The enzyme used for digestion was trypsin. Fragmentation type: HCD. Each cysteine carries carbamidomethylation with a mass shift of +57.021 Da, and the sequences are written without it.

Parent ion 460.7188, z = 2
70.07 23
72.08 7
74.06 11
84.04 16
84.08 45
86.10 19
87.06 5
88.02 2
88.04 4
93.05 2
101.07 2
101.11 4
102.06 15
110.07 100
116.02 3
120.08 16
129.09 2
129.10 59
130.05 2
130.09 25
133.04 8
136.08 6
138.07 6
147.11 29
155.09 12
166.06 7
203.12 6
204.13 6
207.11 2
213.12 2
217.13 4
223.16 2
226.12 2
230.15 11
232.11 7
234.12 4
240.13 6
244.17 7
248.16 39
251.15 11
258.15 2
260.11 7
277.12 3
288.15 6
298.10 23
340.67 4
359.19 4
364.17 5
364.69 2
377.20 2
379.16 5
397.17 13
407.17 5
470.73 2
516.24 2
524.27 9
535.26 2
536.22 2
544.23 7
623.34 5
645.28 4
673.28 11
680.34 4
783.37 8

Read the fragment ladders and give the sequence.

The precursor ion (m/z 460.7188, charge 2+) has a neutral mass of 919.423 Da.

The y ions, taken from the C-terminus, build up from water plus a proton (19.018):
y1 147.11: +128.09 = K
y2 248.16: +101.05 = T
y3 377.20: +129.04 = E
y4 524.27: +147.07 = F
y5 623.34: +99.07 = V
y6 783.37: +160.03 = C(+57.02)
Final y -> MH+: 137.06 = H

b ladder (N-terminus first), start = proton (1.007):
b2 298.10: +297.09 = possibly C(+57.02) + H (order not shown)
b3 397.17: +99.07 = V
b4 544.23: +147.06 = F
b5 673.28: +129.05 = E
Delta (MH+ - H2O - last b): 229.14 = possibly K + T (order not shown)

It matches HCVFETK, which is 919.422 Da by calculation.

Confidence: almost certain
Peak identities: {"y1": 147.11, "y2": 248.16, "y3": 377.20, "y4": 524.27, "y5": 623.34, "y6": 783.37, "b2": 298.10, "b3": 397.17, "b4": 544.23, "b5": 673.28, "y1-H2O": 129.10, "y1-NH3": 130.09, "y2-H2O": 230.15, "y3-H2O": 359.19, "b3-H2O": 379.16, "a4": 516.24, "a5": 645.28, "internal CV-CO": 232.11, "internal CV": 260.11, "internal FE": 277.12, "internal CVF": 407.17, "internal CVFE": 536.22, "imm V": 72.08, "imm T": 74.06, "imm E-H2O": 84.04, "imm K-NH3": 84.08, "imm K": 101.11, "imm E": 102.06, "imm H": 110.07, "imm F": 120.08, "imm C(cam)": 133.04}